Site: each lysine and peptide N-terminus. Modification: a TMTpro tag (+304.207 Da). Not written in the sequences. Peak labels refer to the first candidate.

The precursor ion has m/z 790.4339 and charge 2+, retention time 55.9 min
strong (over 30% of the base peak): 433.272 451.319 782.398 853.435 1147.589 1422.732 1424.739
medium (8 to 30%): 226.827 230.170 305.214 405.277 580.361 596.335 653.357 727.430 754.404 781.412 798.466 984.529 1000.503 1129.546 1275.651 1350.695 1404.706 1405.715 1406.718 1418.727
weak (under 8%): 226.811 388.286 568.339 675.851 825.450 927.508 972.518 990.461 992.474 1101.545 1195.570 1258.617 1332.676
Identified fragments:
y1 +K: 451.319
y2 +E: 580.361
y3 +F: 727.430
y4 +A: 798.466
y5 +E: 927.508
y6 +G: 984.529
y7 +Y: 1147.589
b1 +Q: 433.272
b2 +Y: 596.335
b3 +G: 653.357
b4 +E: 782.398
b5 +A: 853.435
b6 +F: 1000.503
b7 +E: 1129.546
a1: 405.277
a2: 568.339
a4: 754.404
a7: 1101.545
intact tag: 305.214
Top candidate: QYGEAFEK - 99%
Theoretical neutral mass: 1578.8539 Da | Backbone bonds with an ion: 7 of 7 | Precursor neutral mass: 1578.853 Da | Order not shown by the fragments: none

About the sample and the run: Enzyme: trypsin. Run on Orbitrap Fusion Lumos.